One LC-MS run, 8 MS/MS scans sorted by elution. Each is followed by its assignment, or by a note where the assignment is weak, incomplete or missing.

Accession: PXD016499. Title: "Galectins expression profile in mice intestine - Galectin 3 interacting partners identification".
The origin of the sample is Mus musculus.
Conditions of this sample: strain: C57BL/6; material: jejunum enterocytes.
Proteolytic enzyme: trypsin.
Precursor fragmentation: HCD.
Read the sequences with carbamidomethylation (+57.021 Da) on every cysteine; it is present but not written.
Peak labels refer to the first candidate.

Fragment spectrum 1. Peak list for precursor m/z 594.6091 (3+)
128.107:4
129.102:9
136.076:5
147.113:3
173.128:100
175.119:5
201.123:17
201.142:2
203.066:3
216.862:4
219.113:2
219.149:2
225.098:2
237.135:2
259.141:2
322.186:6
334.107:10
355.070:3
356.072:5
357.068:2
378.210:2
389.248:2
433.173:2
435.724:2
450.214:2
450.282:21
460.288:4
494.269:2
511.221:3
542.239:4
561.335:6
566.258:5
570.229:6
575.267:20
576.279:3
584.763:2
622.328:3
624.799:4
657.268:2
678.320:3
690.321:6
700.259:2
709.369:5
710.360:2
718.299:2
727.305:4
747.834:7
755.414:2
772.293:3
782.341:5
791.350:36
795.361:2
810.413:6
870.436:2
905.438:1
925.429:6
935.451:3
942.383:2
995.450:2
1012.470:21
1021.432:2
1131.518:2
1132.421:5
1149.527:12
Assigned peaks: y1 = 147.113 | y3 = 450.282 | y5 = 622.328 | y7 = 810.413 | y8 = 925.429 | y9 = 1012.470 | y10 = 1149.527 | y10++ = 575.267 | y11++ = 624.799 | y12++ = 690.321 | y13++ = 747.834 | y14++ = 791.350 | b2 = 201.123 | y1-H2O = 129.102 | y9-NH3 = 995.450 | y10-H2O = 1131.518 | y10-H2O++ = 566.258 | y14-H2O++ = 782.341 | a2 = 173.128 | internal-SD = 203.066 | internal-HS = 225.098 | internal-VH = 237.135 | internal-SDM = 334.107 | internal-SDMV = 433.173
Best candidate: SLSDMVHSDTSGDFRK (prob. 99%)
Backbone bonds with an ion: 11 of 15
Observed mass: 1780.805 Da
Order taken from the database: S1-L2, T10-S11, G12-D13, F14-R15

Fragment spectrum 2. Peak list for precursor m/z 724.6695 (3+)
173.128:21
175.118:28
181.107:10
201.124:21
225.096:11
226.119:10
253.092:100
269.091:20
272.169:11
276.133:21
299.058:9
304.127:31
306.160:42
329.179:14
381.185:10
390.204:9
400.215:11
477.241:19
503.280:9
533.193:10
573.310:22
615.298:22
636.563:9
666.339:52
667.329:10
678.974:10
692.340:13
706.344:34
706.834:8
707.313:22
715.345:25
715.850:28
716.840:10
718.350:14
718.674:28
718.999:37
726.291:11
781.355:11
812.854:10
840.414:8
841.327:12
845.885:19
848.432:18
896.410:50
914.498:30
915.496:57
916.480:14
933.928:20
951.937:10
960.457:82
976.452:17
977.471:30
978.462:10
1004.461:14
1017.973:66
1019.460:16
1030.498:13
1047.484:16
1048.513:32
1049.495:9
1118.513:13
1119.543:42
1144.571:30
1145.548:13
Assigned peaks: y1 = 175.118 | y2 = 306.160 | y9++ = 573.310 | y11++ = 666.339 | y13++ = 781.355 | y14++ = 845.885 | y15++ = 896.410 | y16++ = 960.457 | y17++ = 1017.973 | b2 = 253.092 | b3 = 381.185 | b6 = 726.291 | b7 = 841.327 | b14++ = 812.854 | b16++ = 933.928 | y12-NH3++ = 715.345 | y16-NH3++ = 951.937 | a2 = 225.096 | parent-H2O+++ = 718.674 | parent-NH3+++ = 718.999 | y12-NH3++ iso1 = 715.850
Best candidate: HDKTEDDADREAQLLEMR (prob. 99%)
Backbone bonds with an ion: 11 of 17
Observed mass: 2170.987 Da
Order taken from the database: A8-D9, R10-L14, L15-E16

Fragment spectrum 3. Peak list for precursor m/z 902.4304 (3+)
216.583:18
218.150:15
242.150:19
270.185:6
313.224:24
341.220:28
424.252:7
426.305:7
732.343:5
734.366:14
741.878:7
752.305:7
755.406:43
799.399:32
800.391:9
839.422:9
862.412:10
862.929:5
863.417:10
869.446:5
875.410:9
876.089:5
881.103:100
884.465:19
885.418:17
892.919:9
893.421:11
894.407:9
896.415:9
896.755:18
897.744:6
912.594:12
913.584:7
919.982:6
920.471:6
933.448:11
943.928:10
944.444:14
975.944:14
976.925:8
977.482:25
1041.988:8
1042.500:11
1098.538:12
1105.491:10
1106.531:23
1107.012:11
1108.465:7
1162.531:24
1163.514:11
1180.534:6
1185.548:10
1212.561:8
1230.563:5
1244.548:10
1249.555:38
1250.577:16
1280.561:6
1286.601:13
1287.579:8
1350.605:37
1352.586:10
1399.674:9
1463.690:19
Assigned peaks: y2 = 218.150 | y6 = 752.305 | y9 = 1108.465 | y16++ = 975.944 | b6 = 755.406 | b7 = 884.465 | b12++ = 741.878 | b13++ = 799.399 | b14++ = 863.417 | b15++ = 919.982 | b16++ = 977.482 | b17++ = 1041.988 | b18++ = 1106.531 | b20++ = 1244.548 | y21-H2O++ = 1287.579 | parent-H2O+++ = 896.415 | parent-NH3+++ = 896.755
Best candidate: LRQLEDERNSLQDQLDEEM[Oxidation]EAK (prob. 90%)
Backbone bonds with an ion: 10 of 21
Observed mass: 2704.269 Da
Order taken from the database: L1-D6, R8-Q12, M19-E20, A21-K22

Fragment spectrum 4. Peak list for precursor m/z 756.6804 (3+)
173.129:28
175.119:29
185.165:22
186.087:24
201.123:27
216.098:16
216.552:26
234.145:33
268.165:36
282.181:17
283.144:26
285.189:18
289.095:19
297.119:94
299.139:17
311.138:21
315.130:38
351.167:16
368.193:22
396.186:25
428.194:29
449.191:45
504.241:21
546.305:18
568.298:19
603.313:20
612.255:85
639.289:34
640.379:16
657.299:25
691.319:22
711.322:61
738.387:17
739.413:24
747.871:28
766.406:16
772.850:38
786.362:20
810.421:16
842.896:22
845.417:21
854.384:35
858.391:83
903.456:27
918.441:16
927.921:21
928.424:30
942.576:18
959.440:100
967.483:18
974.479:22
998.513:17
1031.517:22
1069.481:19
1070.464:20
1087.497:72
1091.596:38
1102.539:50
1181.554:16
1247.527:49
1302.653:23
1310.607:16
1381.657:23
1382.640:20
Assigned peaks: y2 = 234.145 | y6 = 766.406 | y7 = 903.456 | y9 = 1181.554 | y10 = 1310.607 | y11 = 1381.657 | y11++ = 691.319 | y12++ = 772.850 | y13++ = 854.384 | y14++ = 927.921 | b3 = 315.130 | b3-H2O = 297.119 | b4-H2O = 396.186 | y14++ iso1 = 928.424
Best candidate: EGQVFYYAEDYHQQYLSK (prob. 99%)
Backbone bonds with an ion: 10 of 17
Observed mass: 2267.019 Da
Order taken from the database: E1-Q3, D10-Y11, Q13-L16, S17-K18

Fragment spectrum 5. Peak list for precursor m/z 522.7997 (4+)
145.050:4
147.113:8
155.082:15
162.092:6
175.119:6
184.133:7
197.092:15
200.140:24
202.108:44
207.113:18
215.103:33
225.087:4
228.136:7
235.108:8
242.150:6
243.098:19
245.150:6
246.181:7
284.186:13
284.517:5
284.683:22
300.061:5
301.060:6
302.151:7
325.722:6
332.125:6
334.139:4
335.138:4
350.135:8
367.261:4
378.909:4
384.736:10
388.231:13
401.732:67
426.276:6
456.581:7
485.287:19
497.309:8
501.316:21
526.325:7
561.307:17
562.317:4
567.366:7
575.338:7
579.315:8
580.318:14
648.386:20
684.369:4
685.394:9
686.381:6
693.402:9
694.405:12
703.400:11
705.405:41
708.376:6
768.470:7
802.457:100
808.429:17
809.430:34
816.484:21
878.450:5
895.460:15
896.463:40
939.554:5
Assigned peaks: y1 = 147.113 | y5 = 561.307 | y6 = 708.376 | b2 = 242.150 | b7 = 768.470 | b7++ = 384.736 | b15+++ = 575.338 | y2-H2O = 200.140 | y5-CH4SO = 497.309
Best candidate: IQLKPTSIEKEIFPVM[Oxidation]AK (prob. 90%)
Backbone bonds with an ion: 6 of 17
Observed mass: 2087.170 Da
Order taken from the database: I1-Q2, L3-S7, I8-I12, P14-V15, M16-A17

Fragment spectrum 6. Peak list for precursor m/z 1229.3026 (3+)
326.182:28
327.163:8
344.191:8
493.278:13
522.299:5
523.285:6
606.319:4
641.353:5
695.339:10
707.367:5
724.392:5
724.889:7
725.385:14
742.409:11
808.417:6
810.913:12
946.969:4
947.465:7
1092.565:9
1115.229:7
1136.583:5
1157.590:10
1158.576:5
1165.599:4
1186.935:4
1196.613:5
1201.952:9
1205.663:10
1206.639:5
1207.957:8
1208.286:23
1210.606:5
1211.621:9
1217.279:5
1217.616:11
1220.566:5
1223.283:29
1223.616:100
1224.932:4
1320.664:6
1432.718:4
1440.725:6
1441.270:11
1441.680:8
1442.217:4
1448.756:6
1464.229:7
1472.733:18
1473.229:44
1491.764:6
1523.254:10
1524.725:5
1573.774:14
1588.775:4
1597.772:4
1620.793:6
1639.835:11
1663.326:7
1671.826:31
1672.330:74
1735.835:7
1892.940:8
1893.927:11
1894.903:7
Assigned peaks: y4 = 493.278 | y6 = 695.339 | y7 = 808.417 | y10 = 1092.565 | y11 = 1205.663 | y12 = 1320.664 | y13 = 1448.756 | y13++ = 724.889 | y15 = 1620.793 | y15++ = 810.913 | y18 = 1892.940 | y18++ = 946.969 | y28++ = 1472.733 | y29++ = 1523.254 | y30++ = 1573.774 | y32++ = 1671.826 | b3 = 344.191 | b6 = 641.353 | b7 = 742.409 | b11 = 1210.606 | y28-NH3++ = 1464.229 | y32-NH3++ = 1663.326 | b3-H2O = 326.182 | b3-NH3 = 327.163 | b5-H2O = 522.299 | b5-NH3 = 523.285 | b7-H2O = 724.392 | b7-NH3 = 725.385 | b14-NH3 = 1491.764 | b31-NH3++ = 1588.775 | parent-CH4SO+++ = 1207.957 | parent-H2O+++ = 1223.283 | parent-NH3+++ = 1223.616 | y18++ iso1 = 947.465 | parent-CH4SO+++ iso1 = 1208.286 | y28++ iso1 = 1473.229 | y32++ iso1 = 1672.330
Best candidate: QSKPVTTPEEIAQVATISANGDKDIGNIISDAM[Oxidation]KK (prob. 90%)
Backbone bonds with an ion: 14 of 34
Observed mass: 3684.886 Da
Order taken from the database: Q1-K3, P4-V5, P8-I11, A12-I17, S18-N20, G21-D22, G26-I28, S30-D31, A32-K35

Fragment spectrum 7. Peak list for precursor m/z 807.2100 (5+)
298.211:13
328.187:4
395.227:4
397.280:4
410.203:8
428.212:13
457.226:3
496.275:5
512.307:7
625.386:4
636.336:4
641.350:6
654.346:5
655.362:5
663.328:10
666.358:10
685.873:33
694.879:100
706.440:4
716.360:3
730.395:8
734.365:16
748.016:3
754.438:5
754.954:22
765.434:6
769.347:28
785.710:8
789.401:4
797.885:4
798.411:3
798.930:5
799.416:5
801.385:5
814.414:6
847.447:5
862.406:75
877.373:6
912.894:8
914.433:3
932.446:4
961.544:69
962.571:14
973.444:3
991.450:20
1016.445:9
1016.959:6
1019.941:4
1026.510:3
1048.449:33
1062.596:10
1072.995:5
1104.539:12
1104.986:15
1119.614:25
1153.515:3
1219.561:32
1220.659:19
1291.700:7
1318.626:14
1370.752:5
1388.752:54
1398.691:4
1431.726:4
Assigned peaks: y7 = 663.328 | y8 = 734.365 | y9 = 847.447 | y14 = 1398.691 | y8-H2O = 716.360
Best candidate: NIDNPAIADIYTEHAHQVVVAKYAPSGFYIASGDISGK (prob. 60%); something unlisted (prob. 40%)
Observed mass: 4031.014 Da

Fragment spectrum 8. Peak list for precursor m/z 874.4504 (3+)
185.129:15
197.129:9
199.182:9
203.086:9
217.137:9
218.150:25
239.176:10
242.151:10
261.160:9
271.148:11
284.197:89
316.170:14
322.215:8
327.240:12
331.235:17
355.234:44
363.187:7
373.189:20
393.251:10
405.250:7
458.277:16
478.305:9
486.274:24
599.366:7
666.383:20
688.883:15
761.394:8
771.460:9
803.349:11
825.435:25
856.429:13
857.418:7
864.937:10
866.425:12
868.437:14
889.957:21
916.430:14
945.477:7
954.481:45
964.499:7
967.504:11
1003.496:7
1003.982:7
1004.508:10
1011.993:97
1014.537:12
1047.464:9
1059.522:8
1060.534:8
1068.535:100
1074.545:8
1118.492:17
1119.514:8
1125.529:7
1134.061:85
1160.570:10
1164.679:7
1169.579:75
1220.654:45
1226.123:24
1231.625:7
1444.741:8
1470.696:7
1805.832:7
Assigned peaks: y2 = 218.150 | y3 = 331.235 | y4 = 478.305 | y6 = 666.383 | y8 = 868.437 | y9 = 967.504 | y12 = 1220.654 | y13++ = 688.883 | y15++ = 825.435 | y16++ = 889.957 | y17++ = 954.481 | y18++ = 1011.993 | y19++ = 1068.535 | y20++ = 1134.061 | y21++ = 1169.579 | y22++ = 1226.123 | b3 = 284.197 | b4 = 355.234 | b5 = 486.274 | b6 = 599.366 | y17-H2O++ = 945.477 | y18-NH3++ = 1003.496 | y19-H2O++ = 1059.522 | y20-NH3++ = 1125.529 | y21-H2O++ = 1160.570 | a4 = 327.240 | a5 = 458.277 | internal-LA = 185.129 | internal-AM = 203.086 | internal-FL = 261.160 | internal-LAM = 316.170
Best candidate: GILAMLDEECLRPGVVSDSTFLAK (prob. 99%)
Backbone bonds with an ion: 16 of 23
Observed mass: 2620.329 Da
Order taken from the database: G1-I2, C10-L11, P13-V15, S17-D18, S19-T20, A23-K24